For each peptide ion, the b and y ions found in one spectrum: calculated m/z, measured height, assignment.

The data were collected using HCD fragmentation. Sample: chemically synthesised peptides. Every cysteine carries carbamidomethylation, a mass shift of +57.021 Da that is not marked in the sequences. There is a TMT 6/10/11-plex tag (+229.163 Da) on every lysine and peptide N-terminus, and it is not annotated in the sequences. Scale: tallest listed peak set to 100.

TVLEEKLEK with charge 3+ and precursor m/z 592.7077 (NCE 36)
(331.218 : 82) b1
(376.276 : 98) y1
(430.286 : 67) b2
(488.334 : 89) y4++
(505.318 : 53) y2
(543.370 : 44) b3
(552.855 : 90) y5++
(579.860 : 46) b6++
(617.376 : 42) y6++
(618.402 : 53) y3
(636.402 : 29) b7++
(672.413 : 63) b4
(673.918 : 93) y7++
(700.924 : 72) b8++
(723.453 : 100) y8++
(975.660 : 8) y4
(1104.703 : 9) y5
(1233.745 : 9) y6
(1271.797 : 2) b7
(1346.830 : 4) y7

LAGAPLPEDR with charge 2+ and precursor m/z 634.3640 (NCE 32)
(175.119 : 100) y1
(290.146 : 71) y2
(343.254 : 51) b1
(414.291 : 32) b2
(471.313 : 27) b3
(516.241 : 19) y4
(542.350 : 84) b4
(629.325 : 3) y5
(639.403 : 11) b5
(726.378 : 38) y6
(752.487 : 71) b6
(797.415 : 9) y7
(854.437 : 37) y8
(925.474 : 69) y9
(978.582 : 32) b8
(1093.609 : 40) b9

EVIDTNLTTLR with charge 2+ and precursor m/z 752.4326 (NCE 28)
(175.119 : 53) y1
(288.203 : 8) y2
(359.213 : 71) b1
(389.251 : 5) y3
(458.281 : 50) b2
(490.298 : 6) y4
(571.365 : 23) b3
(603.382 : 4) y5
(686.392 : 100) b4
(717.425 : 5) y6
(787.440 : 4) b5
(818.473 : 79) y7
(901.483 : 12) b6
(933.500 : 13) y8
(1014.567 : 7) b7
(1046.584 : 17) y9
(1115.615 : 7) b8
(1145.652 : 18) y10
(1216.662 : 3) b9
(1329.746 : 3) b10

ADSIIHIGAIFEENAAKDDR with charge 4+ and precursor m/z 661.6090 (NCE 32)
(175.119 : 10) y1
(290.146 : 20) y2
(405.173 : 1) y3
(416.234 : 4) b2
(433.750 : 84) b6++
(452.756 : 2) y6++
(490.292 : 20) b7++
(503.266 : 5) b3
(509.778 : 5) y7++
(518.803 : 16) b8++
(554.322 : 15) b9++
(574.299 : 6) y8++
(610.864 : 9) b10++
(616.350 : 24) b4
(638.820 : 3) y9++
(639.001 : 18) y15+++
(684.398 : 3) b11++
(712.354 : 19) y10++
(729.434 : 57) b5
(748.919 : 2) b12++
(768.896 : 13) y11++
(785.430 : 7) b18+++
(804.415 : 11) y12++
(813.440 : 2) b13++
(823.772 : 2) b19+++
(832.926 : 100) y13++
(866.493 : 4) b6
(889.468 : 39) y14++
(957.997 : 7) y15++
(1018.548 : 2) y7